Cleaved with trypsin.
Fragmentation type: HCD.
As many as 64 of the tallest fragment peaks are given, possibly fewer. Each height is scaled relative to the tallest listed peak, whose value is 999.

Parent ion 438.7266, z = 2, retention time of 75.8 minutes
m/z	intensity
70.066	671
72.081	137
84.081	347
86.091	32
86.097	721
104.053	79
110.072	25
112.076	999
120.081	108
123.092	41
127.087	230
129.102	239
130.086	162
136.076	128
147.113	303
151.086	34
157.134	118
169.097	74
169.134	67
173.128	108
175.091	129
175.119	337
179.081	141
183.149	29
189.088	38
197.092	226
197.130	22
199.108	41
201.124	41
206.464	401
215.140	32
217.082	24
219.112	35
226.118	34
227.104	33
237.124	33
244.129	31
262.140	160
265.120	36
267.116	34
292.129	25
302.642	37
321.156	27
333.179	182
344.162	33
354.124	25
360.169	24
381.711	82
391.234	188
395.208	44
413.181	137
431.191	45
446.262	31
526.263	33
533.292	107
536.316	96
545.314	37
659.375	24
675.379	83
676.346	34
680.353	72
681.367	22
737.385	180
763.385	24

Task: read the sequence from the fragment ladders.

The neutral mass calculated from the precursor m/z 438.7266 and charge 2+ is 875.439 Da.

y series, reading in from the C-terminus, initial value water plus a proton (19.018):
y1 147.113: +128.095 = K
y2 262.140: +115.027 = D
y3 333.179: +71.039 = A
y4 446.262: +113.083 = L/I
y5 533.292: +87.030 = S
y6 680.353: +147.061 = F
y7 737.385: +57.032 = G
Subtract the last y ion from the whole peptide (MH+): 139.06 = P with the terminal +42.01

b series (read from the N-terminus; start 1.007, a proton):
b ion 197.092: +196.085 = a gap (residues unknown)
b ion 344.162: +147.070 = F
b ion 431.191: +87.029 = S

The assignment is (+42.01)-PGFSIADK, and calculation gives its mass as 875.439 Da. The mass differences alone cannot distinguish L from I.

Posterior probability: 99%
Fragment annotation: a1 at 112.076, L/I immonium at 86.097, P immonium at 70.066, K-NH3 immonium at 84.081, y1 at 147.113, y1-H2O at 129.102, b2 at 197.092, y3 at 333.179, y7 at 737.385, y1-NH3 at 130.086, y2 at 262.140, b2-H2O at 179.081, b4-H2O at 413.181, internal SI-CO at 173.128, F immonium at 120.081, y5 at 533.292, a2 at 169.097, y6 at 680.353, b4 at 431.191, internal SI at 201.124, b5-H2O at 526.263, b3 at 344.162, y4 at 446.262, y2-H2O at 244.129, internal GFS at 292.129